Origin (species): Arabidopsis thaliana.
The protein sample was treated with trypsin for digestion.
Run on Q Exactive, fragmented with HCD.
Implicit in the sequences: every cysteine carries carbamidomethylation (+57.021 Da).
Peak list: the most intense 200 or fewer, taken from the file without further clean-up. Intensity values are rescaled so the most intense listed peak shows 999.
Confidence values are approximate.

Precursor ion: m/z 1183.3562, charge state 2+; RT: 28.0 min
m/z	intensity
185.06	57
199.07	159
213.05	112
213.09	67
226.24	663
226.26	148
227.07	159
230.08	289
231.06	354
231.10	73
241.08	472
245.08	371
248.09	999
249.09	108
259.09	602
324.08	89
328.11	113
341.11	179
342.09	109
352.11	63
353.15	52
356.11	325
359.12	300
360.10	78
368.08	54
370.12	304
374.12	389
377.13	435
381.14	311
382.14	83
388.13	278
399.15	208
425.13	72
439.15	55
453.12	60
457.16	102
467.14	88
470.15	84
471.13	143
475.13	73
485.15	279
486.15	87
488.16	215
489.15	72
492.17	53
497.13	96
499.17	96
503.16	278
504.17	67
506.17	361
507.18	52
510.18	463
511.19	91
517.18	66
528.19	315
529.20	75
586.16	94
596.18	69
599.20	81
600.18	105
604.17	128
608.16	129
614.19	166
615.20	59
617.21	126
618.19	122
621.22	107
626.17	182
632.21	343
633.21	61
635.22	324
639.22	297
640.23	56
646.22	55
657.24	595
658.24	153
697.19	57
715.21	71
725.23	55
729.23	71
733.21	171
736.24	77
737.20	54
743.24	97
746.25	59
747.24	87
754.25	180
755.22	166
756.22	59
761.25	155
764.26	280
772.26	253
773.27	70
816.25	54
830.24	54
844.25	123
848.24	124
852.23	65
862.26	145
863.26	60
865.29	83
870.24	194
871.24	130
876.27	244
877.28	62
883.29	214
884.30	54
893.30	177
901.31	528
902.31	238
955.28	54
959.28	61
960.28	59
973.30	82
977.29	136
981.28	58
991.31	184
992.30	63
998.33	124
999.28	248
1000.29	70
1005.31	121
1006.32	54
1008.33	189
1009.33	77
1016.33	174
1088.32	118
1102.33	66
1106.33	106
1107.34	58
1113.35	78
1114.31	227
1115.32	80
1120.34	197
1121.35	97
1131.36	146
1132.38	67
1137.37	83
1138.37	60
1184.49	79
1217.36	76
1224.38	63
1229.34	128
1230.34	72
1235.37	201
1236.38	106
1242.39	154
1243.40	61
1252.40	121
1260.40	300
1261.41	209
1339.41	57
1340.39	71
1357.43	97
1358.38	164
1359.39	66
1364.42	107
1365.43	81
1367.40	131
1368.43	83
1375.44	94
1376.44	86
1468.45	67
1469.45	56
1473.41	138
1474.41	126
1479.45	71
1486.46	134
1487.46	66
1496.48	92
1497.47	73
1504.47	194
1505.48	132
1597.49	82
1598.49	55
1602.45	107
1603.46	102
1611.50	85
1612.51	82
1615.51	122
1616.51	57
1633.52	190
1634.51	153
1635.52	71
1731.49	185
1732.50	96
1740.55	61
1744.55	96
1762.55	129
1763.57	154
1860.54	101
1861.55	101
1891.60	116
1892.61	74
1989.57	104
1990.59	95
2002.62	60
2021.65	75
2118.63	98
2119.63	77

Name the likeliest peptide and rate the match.
EAS[+79.9663]EEEDEDDEDEEEEEDN (90%); alternatively AES[+79.9663]EEEDEDDEDEEEEEDN (10%)
The order of two neighbouring residues is in doubt.

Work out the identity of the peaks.
227.07 [int. ED-18], 230.08 [y2-18], 231.06 [y2-17], 231.10 [int. EE-28], 241.08 [int. EE-18], 245.08 [int. ED], 248.09 [y2], 249.09 [y2+i], 259.09 [int. EE], 356.11 [int. EED-18], 359.12 [y3-18], 360.10 [y3-17], 368.08 [b3], 370.12 [int. EEE-18], 374.12 [int. EED], 377.13 [y3], 388.13 [int. EEE], 399.15 [b4-98], 475.13 [int. DEDD], 488.16 [y4-18], 489.15 [y4-17], 497.13 [b4], 503.16 [int. EEED], 504.17 [int. EEED+i], 506.17 [y4], 507.18 [y4+i], 517.18 [int. EEEE], 528.19 [b5-98], 529.20 [b5-98+i], 608.16 [b5-18], 617.21 [y5-18], 618.19 [y5-17], 626.17 [b5], 635.22 [y5], 657.24 [b6-98], 658.24 [b6-98+i], 737.20 [b6-18], 746.25 [y6-18], 747.24 [y6-17], 755.22 [b6], 756.22 [b6+i], 764.26 [y6], 772.26 [b7-98], 773.27 [b7-98+i], 852.23 [b7-18], 870.24 [b7], 871.24 [b7+i], 876.27 [y7-17], 877.28 [y7-17+i], 893.30 [y7], 901.31 [b8-98], 902.31 [b8-98+i], 981.28 [b8-18], 991.31 [y8-17], 992.30 [y8-17+i], 999.28 [b8], 1008.33 [y8], 1009.33 [y8+i], 1016.33 [b9-98], 1114.31 [b9], 1115.32 [b9+i], 1120.34 [y9-17], 1121.35 [y9-17+i], 1131.36 [b10-98], 1132.38 [b10-98+i], 1137.37 [y9], 1138.37 [y9+i], 1229.34 [b10], 1230.34 [b10+i], 1235.37 [y10-17], 1236.38 [y10-17+i], 1252.40 [y10], 1260.40 [b11-98], 1261.41 [b11-98+i], 1358.38 [b11], 1359.39 [b11+i], 1375.44 [b12-98], 1376.44 [b12-98+i], 1473.41 [b12], 1474.41 [b12+i], 1479.45 [y12-17], 1496.48 [y12], 1497.47 [y12+i], 1504.47 [b13-98], 1505.48 [b13-98+i], 1602.45 [b13], 1603.46 [b13+i], 1611.50 [y13], 1612.51 [y13+i], 1633.52 [b14-98], 1634.51 [b14-98+i], 1635.52 [b14-98+2i], 1731.49 [b14], 1732.50 [b14+i], 1740.55 [y14], 1762.55 [b15-98], 1763.57 [b15-98+i], 1860.54 [b15], 1861.55 [b15+i], 1891.60 [b16-98], 1892.61 [b16-98+i], 1989.57 [b16], 1990.59 [b16+i], 2118.63 [b17], 2119.63 [b17+i]